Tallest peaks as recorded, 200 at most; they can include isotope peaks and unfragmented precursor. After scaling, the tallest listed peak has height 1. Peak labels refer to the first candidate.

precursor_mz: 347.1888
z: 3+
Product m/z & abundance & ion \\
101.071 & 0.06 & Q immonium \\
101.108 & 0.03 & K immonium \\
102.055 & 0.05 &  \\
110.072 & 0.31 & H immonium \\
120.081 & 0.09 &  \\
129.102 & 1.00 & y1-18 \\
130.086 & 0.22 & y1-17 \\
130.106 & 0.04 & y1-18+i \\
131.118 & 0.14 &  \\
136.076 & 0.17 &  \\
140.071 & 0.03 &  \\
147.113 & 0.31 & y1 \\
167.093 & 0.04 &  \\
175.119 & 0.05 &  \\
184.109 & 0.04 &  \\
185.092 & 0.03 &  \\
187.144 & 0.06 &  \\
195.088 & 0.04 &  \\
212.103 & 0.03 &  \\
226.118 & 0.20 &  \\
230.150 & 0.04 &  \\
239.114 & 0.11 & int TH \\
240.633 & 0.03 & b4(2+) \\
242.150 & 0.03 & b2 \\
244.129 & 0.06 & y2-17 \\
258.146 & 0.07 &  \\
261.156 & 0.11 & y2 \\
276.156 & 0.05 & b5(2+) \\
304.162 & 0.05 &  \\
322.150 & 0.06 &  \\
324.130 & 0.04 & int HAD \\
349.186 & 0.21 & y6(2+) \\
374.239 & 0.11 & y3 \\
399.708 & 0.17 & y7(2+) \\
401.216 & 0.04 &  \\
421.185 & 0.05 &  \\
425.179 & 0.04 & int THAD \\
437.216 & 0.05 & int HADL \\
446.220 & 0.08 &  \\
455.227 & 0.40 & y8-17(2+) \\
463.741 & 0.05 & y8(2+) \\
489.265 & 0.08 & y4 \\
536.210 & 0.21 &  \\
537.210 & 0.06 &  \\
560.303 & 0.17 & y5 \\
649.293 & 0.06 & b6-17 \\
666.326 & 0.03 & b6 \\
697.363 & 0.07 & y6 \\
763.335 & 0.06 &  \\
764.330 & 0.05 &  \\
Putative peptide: LQTHADLNK - confident, 99%
Molecular formula: C44H74N14O15
Calculated monoisotopic mass: 1038.5458 Da
Mass error: -1.2 ppm
Protein: Spectrin beta chain, erythrocytic (Sptb, P15508)
Species: Mus musculus
Residues the ladder does not order: none

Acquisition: Source organism: Mus musculus. The sample: material: brain. The protein sample was treated with trypsin for digestion. Tandem mass spectra were obtained on Q Exactive.